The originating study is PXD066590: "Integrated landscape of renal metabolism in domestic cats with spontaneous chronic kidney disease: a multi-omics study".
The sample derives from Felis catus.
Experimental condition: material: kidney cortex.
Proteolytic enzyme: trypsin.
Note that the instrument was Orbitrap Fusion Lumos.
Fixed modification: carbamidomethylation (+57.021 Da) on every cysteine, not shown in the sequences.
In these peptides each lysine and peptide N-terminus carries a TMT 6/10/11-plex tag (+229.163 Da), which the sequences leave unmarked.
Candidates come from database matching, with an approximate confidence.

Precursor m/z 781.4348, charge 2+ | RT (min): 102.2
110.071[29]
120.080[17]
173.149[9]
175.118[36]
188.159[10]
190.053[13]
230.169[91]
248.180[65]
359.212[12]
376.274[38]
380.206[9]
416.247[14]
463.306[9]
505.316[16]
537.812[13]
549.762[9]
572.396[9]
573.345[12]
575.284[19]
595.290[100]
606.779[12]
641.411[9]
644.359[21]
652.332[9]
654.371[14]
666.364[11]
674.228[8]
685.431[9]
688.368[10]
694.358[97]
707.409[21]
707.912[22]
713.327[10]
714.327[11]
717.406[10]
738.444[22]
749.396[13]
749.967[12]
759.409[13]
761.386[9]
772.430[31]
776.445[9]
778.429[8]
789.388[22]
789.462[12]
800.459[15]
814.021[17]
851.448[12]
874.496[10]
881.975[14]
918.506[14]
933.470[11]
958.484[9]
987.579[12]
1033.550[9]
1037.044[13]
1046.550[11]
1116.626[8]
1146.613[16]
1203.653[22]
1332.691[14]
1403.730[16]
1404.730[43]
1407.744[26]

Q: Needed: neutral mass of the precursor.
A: With 1.00728 as the proton mass, (m/z − 1.00728) × 2 = 1560.855 Da.

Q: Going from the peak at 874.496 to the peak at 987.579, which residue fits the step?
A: A residue mass of 113.084, that of leucine or isoleucine (L/I), matches the observed gap of 113.083.

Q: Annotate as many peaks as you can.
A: 175.118 is y1 +R; 874.496 is y8; 987.579 is y9 +I; 1116.626 is y10 +E; 1203.653 is y11 +S; 359.212 is b1 +E; 575.284 is b3 +SE; 688.368 is b4 +I; 759.409 is b5 +A; 933.470 is b7 +SS; 1046.550 is b8 +L; 772.430 is precursor-18^2+; 230.169 is tag ion

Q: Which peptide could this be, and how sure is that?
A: ESEIASSLVLER
Est. probability: 0.99
Alternative assignments: none in contention
Probably mixed in: VCYHHGNNVDPEERDCPEAFSDIQDVQILGR, charge 5, m/z 780.57; its peaks: 652.332 is b3; 685.431 is y6; 789.388 is b4; 800.459 is y7